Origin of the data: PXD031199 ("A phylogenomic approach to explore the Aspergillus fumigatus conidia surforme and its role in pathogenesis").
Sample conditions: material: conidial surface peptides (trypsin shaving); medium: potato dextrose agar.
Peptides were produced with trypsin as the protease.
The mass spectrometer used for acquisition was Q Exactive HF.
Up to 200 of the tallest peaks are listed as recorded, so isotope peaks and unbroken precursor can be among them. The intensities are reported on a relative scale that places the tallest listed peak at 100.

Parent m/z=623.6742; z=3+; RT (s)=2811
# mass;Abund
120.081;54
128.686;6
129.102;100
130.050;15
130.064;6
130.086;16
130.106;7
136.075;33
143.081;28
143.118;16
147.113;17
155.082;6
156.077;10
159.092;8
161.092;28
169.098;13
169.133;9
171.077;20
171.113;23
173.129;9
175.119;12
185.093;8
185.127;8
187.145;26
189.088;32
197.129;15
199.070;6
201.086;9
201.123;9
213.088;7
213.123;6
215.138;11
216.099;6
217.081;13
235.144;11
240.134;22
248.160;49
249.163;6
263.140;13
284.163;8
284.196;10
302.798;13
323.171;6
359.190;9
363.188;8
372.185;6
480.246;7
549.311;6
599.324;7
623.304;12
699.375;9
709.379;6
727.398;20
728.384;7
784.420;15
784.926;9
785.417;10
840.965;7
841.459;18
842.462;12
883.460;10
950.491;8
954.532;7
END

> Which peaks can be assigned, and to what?
y1 +K	147.113
y2 +T	248.160
y3 +D	363.188
y7	727.398
y11++	599.324
y13++ +AE	699.375
y15++ +GL	784.420
y16++ +L	840.965
b2 +ST	189.088
b4 +LG	359.190
y1-H2O	129.102
y1-NH3	130.086
y7-H2O	709.379
b2-H2O	171.077
b3-H2O	284.163
a2	161.092
int(LGL)	284.196
int(PGPLD)	480.246
y2 iso1	249.163
y15++ iso1	784.926

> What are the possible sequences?
STLGLAEGERKPGPLDTK, probability 0.99

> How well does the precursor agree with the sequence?
The mass error is +0.2 ppm, as the calculated m/z is 623.6741.

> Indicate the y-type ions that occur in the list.
y1, y2, y3, y7, y11, y13, y15 and y16.

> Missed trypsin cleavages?
Cleavage was missed after R10, for a total of 1.

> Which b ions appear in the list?
b2 and b4.